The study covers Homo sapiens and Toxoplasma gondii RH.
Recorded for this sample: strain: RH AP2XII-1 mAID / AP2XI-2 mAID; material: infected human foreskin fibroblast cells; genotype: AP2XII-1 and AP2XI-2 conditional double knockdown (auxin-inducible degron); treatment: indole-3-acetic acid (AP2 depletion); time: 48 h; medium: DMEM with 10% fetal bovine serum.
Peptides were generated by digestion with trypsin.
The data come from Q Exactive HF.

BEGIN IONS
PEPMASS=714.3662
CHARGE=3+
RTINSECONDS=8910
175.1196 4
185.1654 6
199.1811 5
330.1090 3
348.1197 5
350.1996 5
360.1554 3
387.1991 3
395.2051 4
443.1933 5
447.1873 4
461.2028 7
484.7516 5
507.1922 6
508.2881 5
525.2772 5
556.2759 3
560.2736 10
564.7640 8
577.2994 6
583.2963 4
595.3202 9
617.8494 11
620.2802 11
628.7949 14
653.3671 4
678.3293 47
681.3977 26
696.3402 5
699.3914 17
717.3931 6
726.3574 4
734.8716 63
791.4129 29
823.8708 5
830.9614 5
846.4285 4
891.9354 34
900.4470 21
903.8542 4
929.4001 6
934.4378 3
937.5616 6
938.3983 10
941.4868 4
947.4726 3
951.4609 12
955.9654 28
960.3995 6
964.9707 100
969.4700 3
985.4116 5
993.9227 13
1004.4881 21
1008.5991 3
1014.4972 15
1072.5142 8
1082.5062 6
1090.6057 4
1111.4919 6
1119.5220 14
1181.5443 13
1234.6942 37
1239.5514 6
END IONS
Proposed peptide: LVEW[Dioxidation]IIVQC[Carbamidomethyl]GPDVGRPDR (confidence 90%)
Mods: dioxidation on W4 and carbamidomethylation on C9
Chemical formula: C93H149N27O29S
Calculated monoisotopic mass: 2140.0735 Da
Precursor error: +1.5 ppm
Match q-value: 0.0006
Organism: Homo sapiens
Stretches of unproven order: G10-D12, V13-R15, P16-D17
What each peak is: y1 (175.1196); a2 (185.1654); internal EW[Dioxidation]-H2O (330.1090); internal EW[Dioxidation] (348.1197); y6²⁺ (350.1996); y3 (387.1991); internal EW[Dioxidation]I-H2O (443.1933); internal VEW[Dioxidation] (447.1873); internal EW[Dioxidation]I (461.2028); y9²⁺ (484.7516); internal PDVGR (525.2772); b4 (560.2736); y10²⁺ (564.7640); y5-NH3 (583.2963); y11-NH3²⁺ (620.2802); y11²⁺ (628.7949); y12²⁺ (678.3293); y6 (699.3914); y13-NH3²⁺ (726.3574); y13²⁺ (734.8716); y14²⁺ (791.4129); y15-NH3²⁺ (891.9354); y15²⁺ (900.4470); y9-NH3 (951.4609); y16-H2O²⁺ (955.9654); y16²⁺ (964.9707); y17²⁺ (1014.4972); y10-NH3 (1111.4919); y11-NH3 (1239.5514)